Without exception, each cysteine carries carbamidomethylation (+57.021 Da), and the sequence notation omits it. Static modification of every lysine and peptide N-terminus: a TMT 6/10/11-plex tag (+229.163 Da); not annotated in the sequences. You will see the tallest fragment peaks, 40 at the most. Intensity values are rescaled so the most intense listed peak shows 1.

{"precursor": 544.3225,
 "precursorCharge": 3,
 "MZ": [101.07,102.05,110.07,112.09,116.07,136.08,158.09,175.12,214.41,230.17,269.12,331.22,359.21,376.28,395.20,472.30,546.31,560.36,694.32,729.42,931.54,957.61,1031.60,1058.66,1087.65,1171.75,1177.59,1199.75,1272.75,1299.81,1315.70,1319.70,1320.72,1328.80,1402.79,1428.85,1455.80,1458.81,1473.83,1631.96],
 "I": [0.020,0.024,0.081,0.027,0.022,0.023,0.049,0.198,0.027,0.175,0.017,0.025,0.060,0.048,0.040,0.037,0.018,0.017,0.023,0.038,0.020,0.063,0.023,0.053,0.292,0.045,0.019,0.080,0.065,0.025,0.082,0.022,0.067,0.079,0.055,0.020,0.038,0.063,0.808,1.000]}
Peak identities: 175.12 [y1+ +R] | 1031.60 [y6+] | 1272.75 [y8+ +LQ] | 359.21 [b1+ +E] | 472.30 [b2+ +L] | 957.61 [b4+ +QK] | 1199.75 [b6+ +EL] | 158.09 [y1-NH3+] | 331.22 [a1+] | 1171.75 [a6+] | 101.07 [Imm-Q] | 102.05 [Imm-E] | 112.09 [Imm-R-NH3] | 230.17 [intact tag]
Best match: ELQKELQER - very high
Monoisotopic mass: 1629.9456 Da | Precursor mass error: +0.1 ppm | Backbone bonds with an ion: 6 of 8 | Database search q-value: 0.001 | Precursor neutral mass: 1629.946 Da

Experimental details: The sample analysed here came from Homo sapiens. Biopsies lysed in 8 M urea, homogenized, reduced/alkylated, trypsin digested, TMT-11plex labelled and pooled; offline reverse-phase fractionation (discovery cohort); TiO2 phosphopeptide enrichment; Easy nLC 1200 nanoflow LC on Q Exactive HF-X, HCD; MaxQuant search. Sample conditions: material: esophageal biopsy; multiplexed: Barrett's esophagus, paired adjacent normal and non-Barrett's control biopsies. The digest was prepared with trypsin. Acquisition was done on Q Exactive HF-X. Fragment peaks have been charge-reduced to 1+ wherever their charge could be determined.